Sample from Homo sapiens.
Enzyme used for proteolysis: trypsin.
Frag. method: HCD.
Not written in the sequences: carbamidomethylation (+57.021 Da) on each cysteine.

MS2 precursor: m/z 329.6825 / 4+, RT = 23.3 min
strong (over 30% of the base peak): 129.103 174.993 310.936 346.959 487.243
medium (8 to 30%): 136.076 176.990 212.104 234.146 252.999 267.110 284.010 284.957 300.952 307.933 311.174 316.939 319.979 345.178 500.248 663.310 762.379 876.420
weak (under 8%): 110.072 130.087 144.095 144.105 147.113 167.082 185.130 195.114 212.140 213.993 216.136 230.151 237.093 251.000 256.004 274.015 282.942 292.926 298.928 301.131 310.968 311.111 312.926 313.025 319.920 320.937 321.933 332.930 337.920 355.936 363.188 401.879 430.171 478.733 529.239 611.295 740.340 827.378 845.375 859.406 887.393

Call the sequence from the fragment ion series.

The precursor at m/z 329.6825, charge 4+, has a neutral mass of 1314.701 Da.

y series, reading in from the C-terminus, initial value water plus a proton (19.018):
y1 147.113: +128.095 = K
y2 234.146: +87.033 = S
y3 363.188: +129.042 = E
y4 500.248: +137.060 = H
y5 663.310: +163.062 = Y
y6 762.379: +99.069 = V
y7 876.420: +114.041 = N
From the final y ion to the full peptide (MH+): 439.29 = an unassigned stretch

Sequence with mass gaps: [gap 439.29]NVYHESK.

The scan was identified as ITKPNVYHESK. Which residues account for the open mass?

439.29: ITKP, 439.279 by calculation
Total: 1314.693 Da calculated, 1314.701 Da from the precursor.

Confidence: very strong, 99%
Annotation: Imm-H (110.072), y(1)-18 (129.103), y(1)-17 (130.087), Imm-Y (136.076), y(1) (147.113), y(2)-18 (216.136), y(2) (234.146), int PNV (311.174), y(3)-18 (345.178), y(3) (363.188), int YHE (430.171), y(8)-17(2+) (478.733), y(8)(2+) (487.243), y(4) (500.248), int VYHE (529.239), int PNVYH (611.295), y(5) (663.310), int PNVYHE (740.340), y(6) (762.379), y(7) (876.420)